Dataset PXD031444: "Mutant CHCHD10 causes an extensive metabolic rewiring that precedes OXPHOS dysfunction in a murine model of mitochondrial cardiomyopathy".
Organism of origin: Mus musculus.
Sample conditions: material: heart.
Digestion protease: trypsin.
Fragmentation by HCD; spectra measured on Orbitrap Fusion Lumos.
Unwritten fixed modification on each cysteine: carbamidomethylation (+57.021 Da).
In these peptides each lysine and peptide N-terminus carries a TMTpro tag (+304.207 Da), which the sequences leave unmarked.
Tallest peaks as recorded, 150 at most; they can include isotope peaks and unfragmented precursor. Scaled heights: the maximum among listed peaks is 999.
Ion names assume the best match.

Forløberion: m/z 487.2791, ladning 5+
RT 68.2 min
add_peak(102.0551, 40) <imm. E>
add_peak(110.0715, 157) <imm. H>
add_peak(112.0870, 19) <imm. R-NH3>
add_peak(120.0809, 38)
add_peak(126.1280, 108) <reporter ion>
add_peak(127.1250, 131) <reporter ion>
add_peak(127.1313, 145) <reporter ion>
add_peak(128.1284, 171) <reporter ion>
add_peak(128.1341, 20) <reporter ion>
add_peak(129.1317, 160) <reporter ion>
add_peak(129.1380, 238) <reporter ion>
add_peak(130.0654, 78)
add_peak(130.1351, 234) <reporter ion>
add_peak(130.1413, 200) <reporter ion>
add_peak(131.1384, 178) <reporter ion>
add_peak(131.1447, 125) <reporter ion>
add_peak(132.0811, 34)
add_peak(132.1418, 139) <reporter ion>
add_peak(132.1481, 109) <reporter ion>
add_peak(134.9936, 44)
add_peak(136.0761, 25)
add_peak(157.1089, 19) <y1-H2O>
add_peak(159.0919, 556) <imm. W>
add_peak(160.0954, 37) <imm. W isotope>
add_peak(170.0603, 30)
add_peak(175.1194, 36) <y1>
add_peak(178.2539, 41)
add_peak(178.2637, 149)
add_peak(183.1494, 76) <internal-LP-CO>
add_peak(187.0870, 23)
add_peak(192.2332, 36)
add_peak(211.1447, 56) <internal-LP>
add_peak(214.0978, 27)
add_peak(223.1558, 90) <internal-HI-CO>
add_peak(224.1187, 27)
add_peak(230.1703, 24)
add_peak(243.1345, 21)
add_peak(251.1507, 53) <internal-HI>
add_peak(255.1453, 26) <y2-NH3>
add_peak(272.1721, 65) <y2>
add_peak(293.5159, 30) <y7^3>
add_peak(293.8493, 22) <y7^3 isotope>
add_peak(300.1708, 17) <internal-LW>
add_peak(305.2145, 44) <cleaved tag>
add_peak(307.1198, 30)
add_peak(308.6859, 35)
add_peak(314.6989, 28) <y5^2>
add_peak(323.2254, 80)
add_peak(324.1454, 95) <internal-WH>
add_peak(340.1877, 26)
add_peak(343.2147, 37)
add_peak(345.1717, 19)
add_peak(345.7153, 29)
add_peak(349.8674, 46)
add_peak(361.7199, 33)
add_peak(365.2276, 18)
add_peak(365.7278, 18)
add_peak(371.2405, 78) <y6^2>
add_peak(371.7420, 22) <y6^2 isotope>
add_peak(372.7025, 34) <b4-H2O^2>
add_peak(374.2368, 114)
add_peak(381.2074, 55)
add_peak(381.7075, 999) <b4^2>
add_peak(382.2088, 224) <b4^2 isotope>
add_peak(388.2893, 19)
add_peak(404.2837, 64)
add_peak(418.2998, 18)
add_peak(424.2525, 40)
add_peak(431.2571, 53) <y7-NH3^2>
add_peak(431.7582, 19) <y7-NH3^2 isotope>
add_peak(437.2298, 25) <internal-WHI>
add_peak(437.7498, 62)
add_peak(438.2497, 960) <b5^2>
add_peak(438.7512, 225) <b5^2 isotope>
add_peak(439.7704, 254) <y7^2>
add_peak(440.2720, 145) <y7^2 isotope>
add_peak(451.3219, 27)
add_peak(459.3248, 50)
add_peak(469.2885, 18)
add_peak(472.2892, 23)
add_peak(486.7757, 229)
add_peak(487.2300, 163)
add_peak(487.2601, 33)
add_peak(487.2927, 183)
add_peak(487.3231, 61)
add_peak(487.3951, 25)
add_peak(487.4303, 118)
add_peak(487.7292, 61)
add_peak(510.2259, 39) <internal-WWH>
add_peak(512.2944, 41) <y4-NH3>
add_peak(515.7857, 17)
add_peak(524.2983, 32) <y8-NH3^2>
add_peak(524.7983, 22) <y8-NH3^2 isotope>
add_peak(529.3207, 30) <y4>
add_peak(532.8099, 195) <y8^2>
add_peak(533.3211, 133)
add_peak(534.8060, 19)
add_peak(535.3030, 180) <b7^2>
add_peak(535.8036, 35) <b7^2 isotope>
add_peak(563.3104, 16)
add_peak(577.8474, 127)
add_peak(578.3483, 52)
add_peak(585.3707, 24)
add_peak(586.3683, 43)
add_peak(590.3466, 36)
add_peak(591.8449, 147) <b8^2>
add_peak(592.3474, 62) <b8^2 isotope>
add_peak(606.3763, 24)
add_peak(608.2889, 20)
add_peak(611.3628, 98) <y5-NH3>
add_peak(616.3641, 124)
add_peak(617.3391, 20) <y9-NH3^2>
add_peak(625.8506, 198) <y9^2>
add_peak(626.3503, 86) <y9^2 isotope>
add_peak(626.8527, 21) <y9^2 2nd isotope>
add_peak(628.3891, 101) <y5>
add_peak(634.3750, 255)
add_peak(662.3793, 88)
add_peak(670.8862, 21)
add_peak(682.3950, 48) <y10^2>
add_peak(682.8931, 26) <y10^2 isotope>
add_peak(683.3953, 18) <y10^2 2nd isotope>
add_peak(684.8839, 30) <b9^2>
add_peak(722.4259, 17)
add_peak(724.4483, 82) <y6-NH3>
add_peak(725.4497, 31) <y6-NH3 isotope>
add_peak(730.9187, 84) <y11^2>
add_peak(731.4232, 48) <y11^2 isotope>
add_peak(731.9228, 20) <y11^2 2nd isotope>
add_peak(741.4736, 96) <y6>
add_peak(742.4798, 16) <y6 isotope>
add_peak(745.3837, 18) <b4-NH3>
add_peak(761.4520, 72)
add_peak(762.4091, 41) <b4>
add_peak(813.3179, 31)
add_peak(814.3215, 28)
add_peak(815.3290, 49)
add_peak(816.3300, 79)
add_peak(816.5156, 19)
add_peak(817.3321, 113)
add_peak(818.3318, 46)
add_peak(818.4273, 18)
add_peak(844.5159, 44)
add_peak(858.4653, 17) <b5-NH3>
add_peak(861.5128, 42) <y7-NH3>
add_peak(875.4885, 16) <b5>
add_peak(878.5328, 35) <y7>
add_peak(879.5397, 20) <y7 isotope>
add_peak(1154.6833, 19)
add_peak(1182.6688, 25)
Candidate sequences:
- REGDLPPLWWHIVTRPR (0.99)
Chemical formula: C107[13C]7H175N31[15N]2O26 | Calculated mass: 2431.3562 Da | Precursor error: +1.2 ppm | Share of listed intensity explained: 68% | Cleavages seen: 12 of 16 | Source protein: NADH dehydrogenase [ubiquinone] 1 beta subcomplex subunit 9 (Ndufb9, Q9CQJ8) | Position in protein: 159-175 | Taxon: Mus musculus | Precursor neutral mass: 2431.359 Da